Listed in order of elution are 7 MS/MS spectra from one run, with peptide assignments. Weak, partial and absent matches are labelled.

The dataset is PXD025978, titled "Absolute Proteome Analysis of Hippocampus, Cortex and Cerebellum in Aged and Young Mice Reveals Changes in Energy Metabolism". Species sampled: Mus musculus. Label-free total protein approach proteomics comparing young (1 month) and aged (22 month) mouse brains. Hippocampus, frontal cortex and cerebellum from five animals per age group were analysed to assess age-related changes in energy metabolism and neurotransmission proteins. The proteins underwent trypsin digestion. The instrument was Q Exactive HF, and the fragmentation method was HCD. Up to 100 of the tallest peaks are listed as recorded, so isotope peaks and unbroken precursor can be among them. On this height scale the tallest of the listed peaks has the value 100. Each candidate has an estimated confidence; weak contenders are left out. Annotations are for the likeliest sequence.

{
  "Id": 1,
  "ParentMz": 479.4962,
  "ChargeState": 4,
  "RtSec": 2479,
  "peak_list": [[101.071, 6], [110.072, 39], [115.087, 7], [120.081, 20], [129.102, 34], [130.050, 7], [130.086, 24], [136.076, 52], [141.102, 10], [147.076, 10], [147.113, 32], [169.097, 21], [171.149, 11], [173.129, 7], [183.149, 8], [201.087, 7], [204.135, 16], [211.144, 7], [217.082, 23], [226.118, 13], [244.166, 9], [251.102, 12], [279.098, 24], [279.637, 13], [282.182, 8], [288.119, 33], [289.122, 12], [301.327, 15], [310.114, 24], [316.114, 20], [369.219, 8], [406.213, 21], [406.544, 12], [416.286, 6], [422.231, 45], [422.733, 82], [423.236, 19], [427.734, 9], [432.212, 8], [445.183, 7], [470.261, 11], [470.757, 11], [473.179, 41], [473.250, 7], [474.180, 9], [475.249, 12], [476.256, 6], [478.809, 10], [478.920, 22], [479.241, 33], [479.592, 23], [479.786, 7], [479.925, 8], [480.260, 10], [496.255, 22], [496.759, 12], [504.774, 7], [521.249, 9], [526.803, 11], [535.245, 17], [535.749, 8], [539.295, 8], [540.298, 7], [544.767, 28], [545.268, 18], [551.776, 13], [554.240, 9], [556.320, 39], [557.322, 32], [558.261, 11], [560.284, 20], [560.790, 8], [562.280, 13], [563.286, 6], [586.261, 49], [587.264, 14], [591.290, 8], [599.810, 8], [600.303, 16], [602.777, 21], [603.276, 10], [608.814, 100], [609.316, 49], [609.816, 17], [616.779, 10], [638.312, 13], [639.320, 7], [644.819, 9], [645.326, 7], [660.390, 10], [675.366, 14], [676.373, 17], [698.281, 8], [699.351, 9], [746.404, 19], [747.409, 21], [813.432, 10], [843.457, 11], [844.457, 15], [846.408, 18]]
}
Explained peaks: 147.113 = y1 +K; 496.255 = y8^2; 560.284 = y9^2 +Q; 608.814 = y10^2 +P; 406.213 = y10^3; 310.114 = b3 +N[Deamidated]GH; 473.179 = b4 +Y; 586.261 = b5 +I; 699.351 = b6 +I; 129.102 = y1-H2O; 130.086 = y1-NH3; 422.231 = y7-NH3^2; 551.776 = y9-NH3^2; 599.810 = y10-H2O^2; 600.303 = y10-NH3^2; 445.183 = a4; 101.071 = imm(Q); 110.072 = imm(H); 136.076 = imm(Y); 406.544 = y10^3 13C; 474.180 = b4 13C; 496.759 = y8^2 13C; 560.790 = y9^2 13C; 587.264 = b5 13C; 609.316 = y10^2 13C; 609.816 = y10^2 13C2
Shortlist:
- N[Deamidated]GHYIIPQMADRSRQK (98%)
Taxon: Mus musculus; Observed mass: 1913.956 Da; Order taken from the database: N1-H3, M9-Q15

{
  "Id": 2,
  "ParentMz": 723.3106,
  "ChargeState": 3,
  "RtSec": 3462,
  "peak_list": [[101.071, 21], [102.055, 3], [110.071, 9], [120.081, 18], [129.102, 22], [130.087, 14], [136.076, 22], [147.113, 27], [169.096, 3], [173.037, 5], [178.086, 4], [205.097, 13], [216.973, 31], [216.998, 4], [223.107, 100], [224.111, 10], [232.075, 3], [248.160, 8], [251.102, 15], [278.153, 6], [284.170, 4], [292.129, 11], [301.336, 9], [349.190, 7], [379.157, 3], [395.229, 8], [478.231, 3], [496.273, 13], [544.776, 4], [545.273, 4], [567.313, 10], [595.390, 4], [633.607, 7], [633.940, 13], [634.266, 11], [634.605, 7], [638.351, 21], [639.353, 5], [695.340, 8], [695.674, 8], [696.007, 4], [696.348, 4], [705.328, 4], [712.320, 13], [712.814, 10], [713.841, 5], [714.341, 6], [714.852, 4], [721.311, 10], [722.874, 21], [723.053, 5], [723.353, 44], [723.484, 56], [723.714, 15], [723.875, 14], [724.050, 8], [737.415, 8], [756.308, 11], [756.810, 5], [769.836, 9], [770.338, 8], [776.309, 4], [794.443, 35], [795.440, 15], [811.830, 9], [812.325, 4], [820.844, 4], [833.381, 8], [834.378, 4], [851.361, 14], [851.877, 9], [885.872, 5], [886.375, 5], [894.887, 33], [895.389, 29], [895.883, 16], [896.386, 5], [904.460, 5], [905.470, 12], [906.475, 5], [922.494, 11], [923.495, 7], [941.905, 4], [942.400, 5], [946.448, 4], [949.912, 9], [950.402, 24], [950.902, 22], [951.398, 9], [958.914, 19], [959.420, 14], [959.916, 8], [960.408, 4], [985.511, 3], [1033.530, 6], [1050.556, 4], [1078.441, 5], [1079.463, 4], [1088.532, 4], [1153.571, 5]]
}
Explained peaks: 147.113 = y1 +K; 278.153 = y2 +M; 349.190 = y3 +A; 478.231 = y4 +E; 721.311 = y6 +NE; 712.320 = y11^2; 769.836 = y12^2 +D; 851.361 = y13^2 +Y; 894.887 = y14^2 +S; 958.914 = y15^2 +Q; 251.102 = b2 +SY; 379.157 = b3 +Q; 129.102 = y1-H2O; 130.087 = y1-NH3; 885.872 = y14-H2O^2; 949.912 = y15-H2O^2; 950.402 = y15-NH3^2; 223.107 = a2; 292.129 = internal YQ; 101.071 = imm(Q); 102.055 = imm(E); 110.071 = imm(H); 120.081 = imm(F); 136.076 = imm(Y); 224.111 = a2 13C; 770.338 = y12^2 13C; 886.375 = y14-H2O^2 13C; 895.389 = y14^2 13C; 895.883 = y14^2 13C2; 896.386 = y14^2 13C3; 950.902 = y15-NH3^2 13C; 951.398 = y15-NH3^2 13C2; 959.420 = y15^2 13C; 959.916 = y15^2 13C2
Shortlist:
- SYQSYDFFRHDNEEAMK at M+1 (99%)
Observed mass: 2166.910 Da (M+1 peak); Order taken from the database: S1-Y2, F7-D11, N12-E13

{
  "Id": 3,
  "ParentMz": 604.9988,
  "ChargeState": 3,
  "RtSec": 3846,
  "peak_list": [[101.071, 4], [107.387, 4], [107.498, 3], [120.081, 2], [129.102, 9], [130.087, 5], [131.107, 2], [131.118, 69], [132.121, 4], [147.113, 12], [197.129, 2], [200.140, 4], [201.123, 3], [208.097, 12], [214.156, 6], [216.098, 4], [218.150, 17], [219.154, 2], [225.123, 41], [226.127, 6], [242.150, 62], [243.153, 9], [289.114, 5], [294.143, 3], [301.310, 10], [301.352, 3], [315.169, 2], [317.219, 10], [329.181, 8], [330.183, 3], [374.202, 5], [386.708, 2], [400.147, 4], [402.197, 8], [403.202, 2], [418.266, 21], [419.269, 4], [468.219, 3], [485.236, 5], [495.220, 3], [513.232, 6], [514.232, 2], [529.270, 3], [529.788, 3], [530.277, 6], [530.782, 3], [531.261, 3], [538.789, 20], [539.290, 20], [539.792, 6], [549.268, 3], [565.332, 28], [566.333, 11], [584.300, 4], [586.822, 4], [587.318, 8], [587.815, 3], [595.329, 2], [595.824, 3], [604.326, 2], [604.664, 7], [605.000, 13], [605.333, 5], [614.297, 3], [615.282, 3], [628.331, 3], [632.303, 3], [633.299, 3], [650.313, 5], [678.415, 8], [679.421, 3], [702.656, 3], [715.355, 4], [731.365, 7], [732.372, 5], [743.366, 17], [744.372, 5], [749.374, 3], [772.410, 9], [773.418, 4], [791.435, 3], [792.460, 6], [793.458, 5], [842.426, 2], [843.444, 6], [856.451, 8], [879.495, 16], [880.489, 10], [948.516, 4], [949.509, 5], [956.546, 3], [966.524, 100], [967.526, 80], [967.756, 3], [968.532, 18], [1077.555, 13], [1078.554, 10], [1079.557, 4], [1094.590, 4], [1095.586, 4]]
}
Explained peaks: 147.113 = y1 +K; 772.410 = y7; 386.708 = y7^2; 843.444 = y8 +A; 956.546 = y9 +L; 529.270 = b5; 628.331 = b6 +V; 743.366 = b7 +D; 856.451 = b8 +L; 129.102 = y1-H2O; 130.087 = y1-NH3; 329.181 = y6-H2O^2; 604.664 = precursor^3; 530.277 = b5 13C; 605.000 = precursor^3 13C; 605.333 = precursor^3 13C2; 744.372 = b7 13C; 773.418 = y7 13C
Shortlist:
- RASVDVDLLAPRSPMGK at M+1 (90%)
Taxon: Mus musculus; Observed mass: 1811.975 Da (M+1 peak); Order taken from the database: R1-D5, P11-G16

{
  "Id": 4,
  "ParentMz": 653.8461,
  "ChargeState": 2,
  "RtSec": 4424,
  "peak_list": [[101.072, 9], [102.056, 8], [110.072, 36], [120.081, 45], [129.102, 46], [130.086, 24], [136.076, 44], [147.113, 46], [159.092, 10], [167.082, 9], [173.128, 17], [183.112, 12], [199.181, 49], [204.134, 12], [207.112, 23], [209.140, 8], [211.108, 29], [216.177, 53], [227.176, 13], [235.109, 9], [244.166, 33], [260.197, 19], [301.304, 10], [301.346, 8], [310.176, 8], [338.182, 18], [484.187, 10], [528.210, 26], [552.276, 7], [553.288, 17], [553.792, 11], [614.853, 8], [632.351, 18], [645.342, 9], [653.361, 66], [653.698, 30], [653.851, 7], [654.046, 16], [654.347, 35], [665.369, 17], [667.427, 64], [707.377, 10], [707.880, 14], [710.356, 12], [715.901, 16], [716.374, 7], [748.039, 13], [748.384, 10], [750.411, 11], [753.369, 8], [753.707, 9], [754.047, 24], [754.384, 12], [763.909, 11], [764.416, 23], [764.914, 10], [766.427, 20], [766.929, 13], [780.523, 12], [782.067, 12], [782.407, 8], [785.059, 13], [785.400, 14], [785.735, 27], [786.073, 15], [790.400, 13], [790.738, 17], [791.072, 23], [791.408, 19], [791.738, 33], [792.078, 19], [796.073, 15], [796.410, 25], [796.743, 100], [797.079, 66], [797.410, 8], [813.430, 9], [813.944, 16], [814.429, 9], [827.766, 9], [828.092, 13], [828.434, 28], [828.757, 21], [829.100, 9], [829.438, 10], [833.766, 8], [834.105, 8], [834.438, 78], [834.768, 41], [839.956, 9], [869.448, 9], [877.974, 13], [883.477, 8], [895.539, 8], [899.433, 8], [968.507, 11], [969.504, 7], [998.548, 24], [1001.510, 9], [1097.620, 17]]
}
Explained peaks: 147.113 = y1 +K; 244.166 = y2 +P; 869.448 = y7; 968.507 = y8 +V; 553.288 = y9^2 +H; 338.182 = b3 +SIH; 552.276 = b5 +VD; 665.369 = b6 +I; 828.434 = b7 +Y; 129.102 = y1-H2O; 130.086 = y1-NH3; 183.112 = b2-H2O; 173.128 = a2; 110.072 = imm(H); 120.081 = imm(F); 136.076 = imm(Y); 553.792 = y9^2 13C; 829.438 = b7 13C; 969.504 = y8 13C
Shortlist:
- SIHVDIYSFPK at M+1 (99%)
Observed mass: 1305.678 Da (M+1 peak); Order taken from the database: S1-I2, S8-F9

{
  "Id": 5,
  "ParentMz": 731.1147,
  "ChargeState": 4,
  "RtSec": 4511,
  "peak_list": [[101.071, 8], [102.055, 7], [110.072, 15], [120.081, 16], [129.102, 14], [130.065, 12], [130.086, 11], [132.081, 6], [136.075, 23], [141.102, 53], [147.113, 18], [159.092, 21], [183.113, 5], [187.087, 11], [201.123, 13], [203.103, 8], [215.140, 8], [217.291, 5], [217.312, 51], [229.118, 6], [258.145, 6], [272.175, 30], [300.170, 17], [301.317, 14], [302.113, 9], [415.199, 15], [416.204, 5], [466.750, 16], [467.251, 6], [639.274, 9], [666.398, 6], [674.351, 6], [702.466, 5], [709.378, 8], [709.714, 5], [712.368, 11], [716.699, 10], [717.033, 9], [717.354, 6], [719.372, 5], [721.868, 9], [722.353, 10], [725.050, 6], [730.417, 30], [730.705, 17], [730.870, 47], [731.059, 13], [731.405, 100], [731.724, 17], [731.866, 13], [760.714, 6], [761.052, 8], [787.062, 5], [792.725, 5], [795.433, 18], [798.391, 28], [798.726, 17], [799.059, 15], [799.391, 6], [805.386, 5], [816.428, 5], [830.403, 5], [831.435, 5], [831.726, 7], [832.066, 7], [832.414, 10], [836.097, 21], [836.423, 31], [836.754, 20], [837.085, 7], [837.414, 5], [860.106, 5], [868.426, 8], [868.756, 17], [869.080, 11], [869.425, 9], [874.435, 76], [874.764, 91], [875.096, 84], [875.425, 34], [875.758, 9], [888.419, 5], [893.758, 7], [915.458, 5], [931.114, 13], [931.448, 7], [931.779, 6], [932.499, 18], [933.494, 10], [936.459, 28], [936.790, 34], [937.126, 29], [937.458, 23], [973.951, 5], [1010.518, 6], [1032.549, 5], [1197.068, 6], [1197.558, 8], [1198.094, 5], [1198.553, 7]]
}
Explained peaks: 147.113 = y1 +K; 666.398 = y5; 795.433 = y6 +E; 932.499 = y7 +H; 466.750 = y7^2; 712.368 = y11^2; 716.699 = y17^3; 1197.068 = y19^2 +NM; 798.391 = y19^3; 836.097 = y20^3 +L; 874.435 = y21^3 +D; 936.459 = y22^3 +W; 300.170 = b2 +IW; 415.199 = b3 +D; 129.102 = y1-H2O; 130.086 = y1-NH3; 915.458 = y7-NH3; 272.175 = a2; 730.870 = precursor^4; 201.123 = internal DL-CO; 229.118 = internal DL; 302.113 = internal WD; 101.071 = imm(Q); 102.055 = imm(E); 110.072 = imm(H); 136.075 = imm(Y); 159.092 = imm(W); 416.204 = b3 13C; 467.251 = y7^2 13C; 717.033 = y17^3 13C; 798.726 = y19^3 13C; 799.059 = y19^3 13C2; 799.391 = y19^3 13C3; 874.764 = y21^3 13C; 875.096 = y21^3 13C2; 875.425 = y21^3 13C3; 933.494 = y7 13C; 936.790 = y22^3 13C; 937.126 = y22^3 13C2; 937.458 = y22^3 13C3
Shortlist:
- IWDLNMENRPVETYQVHEYLRSK at M+1 (60%)
- IWDLNMEN[Deamidated]RPVETYQVHEYLRSK (35%)
Taxon: Mus musculus; Observed mass: 2920.430 Da (M+1 peak)

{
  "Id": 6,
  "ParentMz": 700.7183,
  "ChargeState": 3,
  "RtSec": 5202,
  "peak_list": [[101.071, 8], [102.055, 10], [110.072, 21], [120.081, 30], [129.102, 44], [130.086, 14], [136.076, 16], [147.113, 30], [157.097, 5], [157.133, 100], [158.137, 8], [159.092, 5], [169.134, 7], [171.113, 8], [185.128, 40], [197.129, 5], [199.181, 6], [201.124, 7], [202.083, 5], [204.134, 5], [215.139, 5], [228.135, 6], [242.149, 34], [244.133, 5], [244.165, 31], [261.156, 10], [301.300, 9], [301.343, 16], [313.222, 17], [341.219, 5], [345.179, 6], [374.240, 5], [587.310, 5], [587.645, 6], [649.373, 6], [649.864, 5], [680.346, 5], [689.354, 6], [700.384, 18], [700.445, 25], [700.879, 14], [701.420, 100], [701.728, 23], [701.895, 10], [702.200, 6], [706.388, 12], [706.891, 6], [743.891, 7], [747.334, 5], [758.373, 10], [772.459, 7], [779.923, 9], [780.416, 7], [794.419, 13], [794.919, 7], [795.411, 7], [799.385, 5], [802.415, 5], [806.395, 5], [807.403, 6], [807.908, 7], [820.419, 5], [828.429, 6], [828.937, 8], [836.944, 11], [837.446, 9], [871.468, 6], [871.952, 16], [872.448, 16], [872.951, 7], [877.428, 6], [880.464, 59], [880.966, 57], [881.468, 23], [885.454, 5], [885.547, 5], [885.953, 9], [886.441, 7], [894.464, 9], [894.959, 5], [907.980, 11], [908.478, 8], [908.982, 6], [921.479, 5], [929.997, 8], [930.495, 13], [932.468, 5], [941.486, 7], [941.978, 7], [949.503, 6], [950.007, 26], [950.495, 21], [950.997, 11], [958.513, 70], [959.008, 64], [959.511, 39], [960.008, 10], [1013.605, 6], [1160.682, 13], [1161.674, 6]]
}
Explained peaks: 147.113 = y1 +K; 261.156 = y2 +N; 374.240 = y3 +L; 244.165 = y4^2 +L; 772.459 = y6 +ER; 885.547 = y7 +I; 1013.605 = y8 +Q; 1160.682 = y9 +F; 649.373 = y10^2 +H; 706.388 = y11^2 +N; 779.923 = y12^2 +F; 836.944 = y13^2 +N; 880.464 = y14^2 +S; 929.997 = y15^2 +V; 958.513 = y16^2 +G; 185.128 = b2 +AL; 242.149 = b3 +G; 341.219 = b4 +V; 689.354 = b7 +SNF; 807.403 = b14^2; 129.102 = y1-H2O; 130.086 = y1-NH3; 244.133 = y2-NH3; 828.429 = y13-NH3^2; 871.468 = y14-H2O^2; 871.952 = y14-NH3^2; 921.479 = y15-NH3^2; 949.503 = y16-H2O^2; 950.007 = y16-NH3^2; 157.133 = a2; 313.222 = a4; 157.097 = internal GV; 171.113 = internal LG; 202.083 = internal SN; 228.135 = internal LN; 101.071 = imm(Q); 102.055 = imm(E); 110.072 = imm(H); 120.081 = imm(F); 158.137 = a2 13C; 706.891 = y11^2 13C; 807.908 = b14^2 13C; 828.937 = y13-NH3^2 13C; 837.446 = y13^2 13C; 872.448 = y14-NH3^2 13C; 872.951 = y14-NH3^2 13C2; 880.966 = y14^2 13C; 881.468 = y14^2 13C2; 930.495 = y15^2 13C; 959.008 = y16^2 13C; 959.511 = y16^2 13C2; 960.008 = y16^2 13C3
Shortlist:
- ALGVSNFNHFQIERLLNK (99%)
Observed mass: 2099.133 Da; Order taken from the database: A1-L2, E13-R14

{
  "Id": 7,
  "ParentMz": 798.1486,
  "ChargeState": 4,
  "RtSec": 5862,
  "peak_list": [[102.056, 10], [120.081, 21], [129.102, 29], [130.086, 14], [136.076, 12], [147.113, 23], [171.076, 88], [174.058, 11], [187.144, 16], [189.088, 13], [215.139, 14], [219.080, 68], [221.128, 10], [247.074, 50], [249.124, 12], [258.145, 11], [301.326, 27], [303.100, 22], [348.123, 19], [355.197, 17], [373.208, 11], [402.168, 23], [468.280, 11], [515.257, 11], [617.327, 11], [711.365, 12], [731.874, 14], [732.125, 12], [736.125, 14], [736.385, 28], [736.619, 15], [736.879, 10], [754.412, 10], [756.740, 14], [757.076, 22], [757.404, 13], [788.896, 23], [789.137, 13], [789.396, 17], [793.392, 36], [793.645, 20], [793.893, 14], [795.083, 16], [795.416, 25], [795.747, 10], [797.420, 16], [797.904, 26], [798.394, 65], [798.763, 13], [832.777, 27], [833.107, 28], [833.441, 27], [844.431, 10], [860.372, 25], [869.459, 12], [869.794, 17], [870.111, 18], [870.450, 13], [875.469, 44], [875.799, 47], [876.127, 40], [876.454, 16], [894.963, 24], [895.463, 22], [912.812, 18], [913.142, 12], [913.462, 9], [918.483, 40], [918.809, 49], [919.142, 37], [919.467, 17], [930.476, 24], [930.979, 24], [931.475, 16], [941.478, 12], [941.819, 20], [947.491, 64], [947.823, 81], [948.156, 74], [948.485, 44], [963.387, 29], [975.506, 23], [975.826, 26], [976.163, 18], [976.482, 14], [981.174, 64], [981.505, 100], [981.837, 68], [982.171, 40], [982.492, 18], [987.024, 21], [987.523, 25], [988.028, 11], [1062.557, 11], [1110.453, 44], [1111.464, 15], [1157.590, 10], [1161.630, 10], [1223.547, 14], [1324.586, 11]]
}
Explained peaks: 147.113 = y1 +K; 1062.557 = y9; 1161.630 = y10 +V; 756.740 = y19^3; 795.083 = y20^3 +D; 832.777 = y21^3 +L; 875.469 = y22^3 +Q; 918.483 = y23^3 +E; 947.491 = y24^3 +S; 981.174 = y25^3 +T; 247.074 = b2 +DM; 348.123 = b3 +T; 129.102 = y1-H2O; 130.086 = y1-NH3; 258.145 = y2-NH3; 219.080 = a2; 793.392 = precursor-NH3^4; 102.056 = imm(E); 120.081 = imm(F); 757.076 = y19^3 13C; 793.645 = precursor-NH3^4 13C; 793.893 = precursor-NH3^4 13C2; 795.416 = y20^3 13C; 795.747 = y20^3 13C2; 833.107 = y21^3 13C; 833.441 = y21^3 13C2; 875.799 = y22^3 13C; 876.127 = y22^3 13C2; 876.454 = y22^3 13C3; 947.823 = y24^3 13C; 948.156 = y24^3 13C2; 948.485 = y24^3 13C3; 981.505 = y25^3 13C; 981.837 = y25^3 13C2; 982.171 = y25^3 13C3
Shortlist:
- DMTSEQLDEILRDHTEIVFARTSPQQK at M+2 (98%)
Taxon: Mus musculus; Observed mass: 3188.565 Da (M+2 peak); Order taken from the database: D1-M2, E9-I17, F19-Q26